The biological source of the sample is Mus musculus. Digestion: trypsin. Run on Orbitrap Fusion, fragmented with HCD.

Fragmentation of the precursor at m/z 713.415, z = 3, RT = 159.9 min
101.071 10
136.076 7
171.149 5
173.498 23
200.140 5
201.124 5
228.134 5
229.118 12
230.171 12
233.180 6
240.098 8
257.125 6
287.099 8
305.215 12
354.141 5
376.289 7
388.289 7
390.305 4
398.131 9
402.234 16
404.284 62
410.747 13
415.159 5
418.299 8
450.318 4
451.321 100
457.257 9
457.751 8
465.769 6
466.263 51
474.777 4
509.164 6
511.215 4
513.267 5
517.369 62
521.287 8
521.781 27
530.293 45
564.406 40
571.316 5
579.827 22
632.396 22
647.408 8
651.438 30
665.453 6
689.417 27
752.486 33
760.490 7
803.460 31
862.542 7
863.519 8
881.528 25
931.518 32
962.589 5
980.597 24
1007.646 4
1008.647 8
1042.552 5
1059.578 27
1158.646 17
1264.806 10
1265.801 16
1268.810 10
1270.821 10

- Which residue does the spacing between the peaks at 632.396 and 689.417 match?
  A difference of 57.021 is observed; it matches glycine (G), residue mass 57.021.

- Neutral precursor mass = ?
  It comes to 2137.223 Da, via (m/z − 1.00728) × 3.

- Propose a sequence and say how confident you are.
  #1 (+304.21)-VLN(+0.98)GNQQVVETSLK(+304.21) (99%)

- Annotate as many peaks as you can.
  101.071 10 Imm-Q
136.076 7 unknown
171.149 5 unknown
173.498 23 unknown
200.140 5 internal QV-CO
201.124 5 internal SL
228.134 5 internal QV
229.118 12 internal LN(+0.98)
230.171 12 unknown
233.180 6 unknown
240.098 8 unknown
257.125 6 internal QQ
287.099 8 internal N(+0.98)GN
305.215 12 whole tag
354.141 5 unknown
376.289 7 a1
388.289 7 unknown
390.305 4 unknown
398.131 9 unknown
402.234 16 unknown
404.284 62 b1
410.747 13 unknown
415.159 5 internal N(+0.98)GNQ
418.299 8 unknown
450.318 4 unknown
451.321 100 y1
457.257 9 unknown
457.751 8 unknown
465.769 6 unknown
466.263 51 unknown
474.777 4 unknown
509.164 6 unknown
511.215 4 unknown
513.267 5 unknown
517.369 62 b2
521.287 8 unknown
521.781 27 unknown
530.293 45 unknown
564.406 40 y2
571.316 5 unknown
579.827 22 unknown
632.396 22 b3
647.408 8 unknown
651.438 30 y3
665.453 6 unknown
689.417 27 b4
752.486 33 y4
760.490 7 unknown
803.460 31 b5
862.542 7 unknown
863.519 8 y5-H2O
881.528 25 y5
931.518 32 b6
962.589 5 y6-H2O
980.597 24 y6
1007.646 4 unknown
1008.647 8 unknown
1042.552 5 b7-NH3
1059.578 27 b7
1158.646 17 b8
1264.806 10 unknown
1265.801 16 unknown
1268.810 10 unknown
1270.821 10 unknown

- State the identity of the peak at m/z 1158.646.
  Peak m/z 1158.646 -> b8: the first 8 residues (VLNGNQQV), charge 1+.

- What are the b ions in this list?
  b1, b2, b3, b4, b5, b6, b7 and b8.